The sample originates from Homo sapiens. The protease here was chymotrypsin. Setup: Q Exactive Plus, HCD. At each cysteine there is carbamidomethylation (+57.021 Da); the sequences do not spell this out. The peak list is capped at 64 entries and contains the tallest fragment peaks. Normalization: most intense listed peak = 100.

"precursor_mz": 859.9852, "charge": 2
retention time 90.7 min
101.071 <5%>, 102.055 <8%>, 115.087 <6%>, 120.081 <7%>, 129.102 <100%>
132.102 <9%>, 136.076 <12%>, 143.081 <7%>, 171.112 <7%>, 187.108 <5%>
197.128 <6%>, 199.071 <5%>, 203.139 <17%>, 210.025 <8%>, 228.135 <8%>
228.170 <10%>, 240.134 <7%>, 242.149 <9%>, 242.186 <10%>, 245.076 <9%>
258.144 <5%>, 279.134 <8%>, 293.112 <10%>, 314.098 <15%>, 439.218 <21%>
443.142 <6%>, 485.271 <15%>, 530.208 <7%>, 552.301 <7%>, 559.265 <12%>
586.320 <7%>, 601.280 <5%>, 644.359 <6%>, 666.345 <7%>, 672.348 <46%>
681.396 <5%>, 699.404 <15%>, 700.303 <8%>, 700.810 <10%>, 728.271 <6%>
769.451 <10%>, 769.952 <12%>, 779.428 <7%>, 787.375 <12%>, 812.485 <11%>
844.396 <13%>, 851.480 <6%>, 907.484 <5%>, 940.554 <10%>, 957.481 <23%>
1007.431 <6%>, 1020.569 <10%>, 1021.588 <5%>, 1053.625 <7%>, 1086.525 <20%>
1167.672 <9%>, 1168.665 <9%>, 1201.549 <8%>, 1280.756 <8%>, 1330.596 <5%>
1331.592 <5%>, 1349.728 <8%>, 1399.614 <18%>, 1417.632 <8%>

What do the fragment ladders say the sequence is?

Precursor m/z = 859.9852, charge = 2+, neutral mass = 1717.956 Da.

With water plus a proton (19.018) as the starting point, the y ladder from the C-terminus reads:
y? 439.218: +420.200 = a gap of unknown composition
y? 552.301: +113.083 = L/I
y? 666.345: +114.044 = N
y? 779.428: +113.083 = L/I
y? 907.484: +128.056 = Q
y? 1020.569: +113.085 = L/I
y? 1349.728: +329.159 = a gap of unknown composition
How far from the last y ion to MH+? 369.24 = a gap of unknown composition

b series, N-terminal residue first, counted from a proton (1.007):
b2 143.081: +142.074 = maybe A + A
b3 242.149: +99.068 = V
b5 485.271: +243.122 = a gap consistent with D + K, or R + S
b6 586.320: +101.049 = T
b7 699.404: +113.084 = L/I
b8 812.485: +113.081 = L/I
b10 1053.625: +241.140 = a gap consistent with L/I + Q
b11 1167.672: +114.047 = N
b12 1280.756: +113.084 = L/I
Between the last b ion and the whole peptide (MH+ - H2O): 420.20 = a gap of unknown composition

Given the precursor mass, the b ion at 242.149 and the y ion at 1349.728 break bonds that are 128.09 apart: K
Given the precursor mass, the b ion at 485.271 and the y ion at 1349.728 break bonds that are 115.03 apart: D

Reading, N- to C-terminus: (142.074 Da)VKDTLLQLNL(420.200 Da) (unresolved stretches are given as masses). L = Leu or Ile.

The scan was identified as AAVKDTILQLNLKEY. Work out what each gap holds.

AA accounts for the 142.074 gap (calc. 142.074).
KEY accounts for the 420.200 gap (calc. 420.201).
Total: 1717.961 Da calculated, 1717.956 Da from the precursor.

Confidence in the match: 0.99
Annotated peaks: Q immonium 101.071; E immonium 102.055; a2 115.087; Y immonium 136.076; b2 143.081; b3 242.149; y2-18 293.112; y3 439.218; b5 485.271; y4 552.301; b6 586.320; y5 666.345; b7-18 681.396; b7 699.404; b14^2 769.451; b14^2 iso1 769.952; y6 779.428; b8 812.485; precursor-17^2 851.480; y7 907.484; y8 1020.569; b10 1053.625; b11 1167.672; b11 iso1 1168.665; b12 1280.756; y11 1349.728